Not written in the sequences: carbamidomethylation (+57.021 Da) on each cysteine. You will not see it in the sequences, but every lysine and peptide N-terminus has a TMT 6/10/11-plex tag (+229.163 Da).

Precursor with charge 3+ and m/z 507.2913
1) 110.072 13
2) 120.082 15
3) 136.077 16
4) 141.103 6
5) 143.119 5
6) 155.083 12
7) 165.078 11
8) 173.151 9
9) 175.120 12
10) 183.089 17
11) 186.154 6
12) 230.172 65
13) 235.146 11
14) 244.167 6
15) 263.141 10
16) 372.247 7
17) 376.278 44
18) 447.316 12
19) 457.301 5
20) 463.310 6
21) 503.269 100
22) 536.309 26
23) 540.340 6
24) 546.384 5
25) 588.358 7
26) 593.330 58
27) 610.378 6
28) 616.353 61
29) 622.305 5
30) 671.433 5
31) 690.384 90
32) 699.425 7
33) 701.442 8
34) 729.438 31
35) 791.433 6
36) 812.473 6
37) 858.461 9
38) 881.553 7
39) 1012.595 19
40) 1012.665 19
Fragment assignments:
ion	m/z
b(3)	503.269
y(4)	690.384
whole tag	230.172
b(4)	616.353
y(3)	593.330
y(1)	376.278
b(5)	729.438
y(2)	536.309
int. PG	155.083
a(5)	701.442
a(4)	588.358
y(5)	791.433
b(6)-H2O	812.473
Potential peptides:
1. TGDILTPGCK (prob. 99%)
Mods: only the fixed ones | Molecular formula: C60[13C]8H116N14[15N]2O20S | Calculated mass: 1518.8482 Da | Precursor error: +2.6 ppm | Intensity explained: 67% | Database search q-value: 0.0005 | From protein: 3-isopropylmalate dehydrogenase (leuB3, Q0K8H0) | Location: 331-340 | Observed mass: 1518.852 Da

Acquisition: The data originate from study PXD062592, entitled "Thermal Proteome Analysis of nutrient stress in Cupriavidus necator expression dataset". The sample is from Cupriavidus necator H16. Experimental condition: strain: H16; material: cells. Proteins were proteolysed with trypsin. Instrument = Q Exactive. These are deconvoluted peaks, so an ion of higher charge, the precursor included, can appear at its 1+ m/z.